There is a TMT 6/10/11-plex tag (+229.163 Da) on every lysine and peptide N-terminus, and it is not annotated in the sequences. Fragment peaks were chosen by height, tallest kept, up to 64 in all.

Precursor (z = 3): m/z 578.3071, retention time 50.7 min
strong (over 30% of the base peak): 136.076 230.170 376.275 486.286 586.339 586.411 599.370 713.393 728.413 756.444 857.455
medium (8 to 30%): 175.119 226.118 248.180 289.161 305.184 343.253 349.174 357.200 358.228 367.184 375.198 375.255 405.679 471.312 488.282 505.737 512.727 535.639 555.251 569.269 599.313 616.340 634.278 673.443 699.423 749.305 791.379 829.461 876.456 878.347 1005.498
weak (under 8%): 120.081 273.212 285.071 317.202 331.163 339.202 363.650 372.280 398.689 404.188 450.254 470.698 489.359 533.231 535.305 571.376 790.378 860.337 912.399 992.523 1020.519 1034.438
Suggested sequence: QQLEEYPQLAER
Certainty: 99%
Calculated mass: 1731.8995 Da | Mass error: +0.0 ppm | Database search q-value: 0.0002 | Observed mass: 1731.899 Da | Residues the ladder does not order: A10-E11
Fragment assignments: {"imm Y": 136.076, "y(1)": 175.119, "internal-PQ": 226.118, "whole tag": 230.170, "internal-PQL": 339.202, "y(6)(2+)": 357.200, "b(1)": 358.228, "y(3)": 375.198, "b(2)": 486.286, "y(4)": 488.282, "a(3)": 571.376, "y(5)-NH3": 599.313, "b(3)": 599.370, "y(5)": 616.340, "y(6)": 713.393, "b(4)": 728.413, "a(5)": 829.461, "b(5)": 857.455, "y(7)": 876.456, "a(6)": 992.523, "y(8)": 1005.498, "b(6)": 1020.519}

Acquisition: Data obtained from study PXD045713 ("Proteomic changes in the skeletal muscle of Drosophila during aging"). Taxon: Drosophila melanogaster. Recorded for this sample: run type: fraction series; strain: w1118; material: thorax (skeletal muscle), male; mixed conditions: age 1 week and 8 weeks; fraction: 1. The protease used was trypsin. Note that the data were acquired on Orbitrap Fusion with HCD fragmentation.